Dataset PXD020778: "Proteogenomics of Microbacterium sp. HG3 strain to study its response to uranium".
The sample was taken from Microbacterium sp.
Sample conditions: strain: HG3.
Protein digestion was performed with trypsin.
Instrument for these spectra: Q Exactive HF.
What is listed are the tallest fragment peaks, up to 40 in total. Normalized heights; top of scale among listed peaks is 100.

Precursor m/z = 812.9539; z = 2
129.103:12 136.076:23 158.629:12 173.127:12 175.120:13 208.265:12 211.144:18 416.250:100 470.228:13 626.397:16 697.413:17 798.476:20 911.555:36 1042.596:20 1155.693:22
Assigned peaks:
416.25 → y4
626.40 → y6
697.41 → y7
798.48 → y8
911.56 → y9
1042.60 → y10
1155.69 → y11
470.23 → b5
129.10 → y1-18
211.14 → internal PI
Assignment: GDSPILMLTAPIPATK (prob. 90%)
Modified residues: none; Calculated monoisotopic mass: 1623.8906 Da; Intensity explained: 79%; Backbone bonds with an ion: 7 of 15